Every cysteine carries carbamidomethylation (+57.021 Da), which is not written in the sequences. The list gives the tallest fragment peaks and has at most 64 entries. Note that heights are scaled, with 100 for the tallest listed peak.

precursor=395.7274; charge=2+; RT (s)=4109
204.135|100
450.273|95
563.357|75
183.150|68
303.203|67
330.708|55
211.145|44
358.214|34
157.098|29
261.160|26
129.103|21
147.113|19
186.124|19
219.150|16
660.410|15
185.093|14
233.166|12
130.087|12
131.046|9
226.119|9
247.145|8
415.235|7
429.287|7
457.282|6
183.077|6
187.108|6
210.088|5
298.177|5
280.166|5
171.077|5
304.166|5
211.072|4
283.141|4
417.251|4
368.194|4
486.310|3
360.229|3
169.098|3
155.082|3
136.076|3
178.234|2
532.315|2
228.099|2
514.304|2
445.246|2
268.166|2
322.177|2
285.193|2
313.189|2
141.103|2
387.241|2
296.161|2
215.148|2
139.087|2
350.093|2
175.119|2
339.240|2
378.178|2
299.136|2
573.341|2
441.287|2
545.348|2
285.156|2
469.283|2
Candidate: [+43.0058]-SPLFVGK
How sure: good
Chemical formula: C37H59N9O10 | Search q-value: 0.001 | Protein: Alpha-1-antiproteinase (SERPINA1, P34955) | Taxon: Bos taurus | Observed mass: 789.440 Da | Order taken from the database: none
Ion assignments: y1 at 147.113 | y2 at 204.135 | y3 at 303.203 | y4 at 450.273 | y5 at 563.357 | y6 at 660.410 | y6++ at 330.708 | b1 at 131.046 | b2 at 228.099 | y1-H2O at 129.103 | y1-NH3 at 130.087 | y2-H2O at 186.124 | y2-NH3 at 187.108 | y3-H2O at 285.193 | b2-H2O at 210.088 | a3 at 313.189 | int(VG) at 157.098 | int(PL-CO) at 183.150 | int(PL) at 211.145 | int(FV-CO) at 219.150 | int(LF-CO) at 233.166 | int(FV) at 247.145 | int(LF) at 261.160 | int(FVG) at 304.166 | int(PLF) at 358.214 | int(LFV) at 360.229 | int(LFVG) at 417.251 | int(PLFV) at 457.282 | int(PLFVG) at 514.304

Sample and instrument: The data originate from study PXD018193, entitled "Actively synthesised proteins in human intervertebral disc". Sampled organism(s): Homo sapiens. The sample: material: annulus fibrosus; clinical group: adolescent idiopathic scoliosis (young, non-degenerated); treatment: ex vivo explant culture with heavy arginine and lysine in hypoxia (1% oxygen); time: 7 days; medium: arginine- and lysine-free alpha-MEM with 10% dialysed FBS, Arg6 and Lys4. The proteins underwent trypsin digestion. How were the spectra acquired? On Orbitrap Fusion Lumos, using HCD.